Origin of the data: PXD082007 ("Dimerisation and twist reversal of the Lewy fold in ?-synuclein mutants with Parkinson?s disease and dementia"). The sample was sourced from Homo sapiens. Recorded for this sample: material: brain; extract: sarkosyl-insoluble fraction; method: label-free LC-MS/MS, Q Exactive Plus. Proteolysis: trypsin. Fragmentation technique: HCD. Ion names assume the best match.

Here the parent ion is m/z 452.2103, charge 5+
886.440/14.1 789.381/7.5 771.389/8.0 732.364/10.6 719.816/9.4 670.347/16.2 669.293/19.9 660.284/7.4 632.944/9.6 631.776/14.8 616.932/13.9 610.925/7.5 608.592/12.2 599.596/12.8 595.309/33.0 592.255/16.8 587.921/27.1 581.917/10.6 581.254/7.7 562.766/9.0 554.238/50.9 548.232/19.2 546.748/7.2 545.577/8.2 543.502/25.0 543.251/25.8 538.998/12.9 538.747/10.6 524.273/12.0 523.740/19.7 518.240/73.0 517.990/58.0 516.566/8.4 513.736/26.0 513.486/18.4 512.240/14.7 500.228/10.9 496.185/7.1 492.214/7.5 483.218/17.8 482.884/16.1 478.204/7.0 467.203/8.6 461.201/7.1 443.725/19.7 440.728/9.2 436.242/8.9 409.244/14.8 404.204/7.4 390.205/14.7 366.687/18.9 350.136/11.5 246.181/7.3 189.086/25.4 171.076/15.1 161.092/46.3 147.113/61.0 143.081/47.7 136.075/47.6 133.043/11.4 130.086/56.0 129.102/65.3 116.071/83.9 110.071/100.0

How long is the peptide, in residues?
Length: 20 residues.

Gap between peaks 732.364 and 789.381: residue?
The step is 57.017; glycine (G) has residue mass 57.021 and matches it.

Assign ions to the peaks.
147.113 [y_1 +K]; 246.181 [y_2 +V]; 409.244 [y_3 +Y]; 524.273 [y_4 +D]; 595.309 [y_5 +A]; 732.364 [y_6 +H]; 366.687 [y_6++]; 789.381 [y_7 +G]; 886.440 [y_8 +P]; 443.725 [y_8++]; 523.740 [y_9++ +C[Carbamidomethyl]]; 581.254 [y_10++ +D]; 631.776 [y_11++ +T]; 467.203 [y_12+++ +H]; 189.086 [b_2 +ST]; 616.932 [b_17+++]; 129.102 [y_1-H2O]; 130.086 [y_1-NH3]; 171.076 [b_2-H2O]; 161.092 [a_2]; 350.136 [int(ADY)]; 436.242 [int(AARH)]; 478.204 [int(PGHAD)]; 110.071 [immonium H]; 133.043 [immonium C(cam)]; 136.075 [immonium Y]

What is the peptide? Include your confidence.
STAARHYAHTDC[Carbamidomethyl]PGHADYVK
Chance of being right: 99%